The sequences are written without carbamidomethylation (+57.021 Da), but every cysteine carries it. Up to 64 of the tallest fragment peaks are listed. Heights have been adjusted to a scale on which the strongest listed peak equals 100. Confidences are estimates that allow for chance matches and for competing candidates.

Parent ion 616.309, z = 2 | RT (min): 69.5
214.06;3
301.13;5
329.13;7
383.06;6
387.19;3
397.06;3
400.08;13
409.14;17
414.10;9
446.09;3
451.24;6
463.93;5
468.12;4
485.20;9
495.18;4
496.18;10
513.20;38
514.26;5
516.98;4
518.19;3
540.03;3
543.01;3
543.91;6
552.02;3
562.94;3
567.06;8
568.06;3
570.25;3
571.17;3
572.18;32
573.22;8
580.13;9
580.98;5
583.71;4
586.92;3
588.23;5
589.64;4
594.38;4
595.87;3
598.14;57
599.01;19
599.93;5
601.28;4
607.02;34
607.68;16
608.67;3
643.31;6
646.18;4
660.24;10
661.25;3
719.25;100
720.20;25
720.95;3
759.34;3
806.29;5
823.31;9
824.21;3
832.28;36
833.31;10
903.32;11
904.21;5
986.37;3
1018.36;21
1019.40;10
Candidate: VNDAIFYYAR
Est. probability: 99%
Could also be: nothing close
Modifications: none | Monoisotopic mass: 1230.6033 Da | Explained intensity: 67% | Bonds covered: 8 of 9 | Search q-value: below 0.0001 | Protein: Macrolide export protein MacA (macA, P64176) | Order not shown by the fragments: A9-R10
Ion assignments:
214.06 → b2
301.13 → a3
329.13 → b3
383.06 → b4-NH3
400.08 → b4
409.14 → y3
485.20 → a5
495.18 → b5-H2O
496.18 → b5-NH3
513.20 → b5
514.26 → b5 M+1
567.06 → y9++
572.18 → y4
573.22 → y4 M+1
607.02 → prec-H2O++
643.31 → b6-NH3
660.24 → b6
661.25 → b6 M+1
719.25 → y5
720.20 → y5 M+1
806.29 → b7-NH3
823.31 → b7
824.21 → b7 M+1
832.28 → y6
833.31 → y6 M+1
903.32 → y7
904.21 → y7 M+1
986.37 → b8
1018.36 → y8
1019.40 → y8 M+1

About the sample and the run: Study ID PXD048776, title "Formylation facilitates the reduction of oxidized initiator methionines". The sample comes from Escherichia coli. Experimental condition: method: C18 nanoLC, Orbitrap Fusion Lumos, positive mode, DDA CID. Proteins were digested with trypsin. Fragmentation used: CID. Low-resolution MS/MS; allow 0.5 m/z on fragment masses.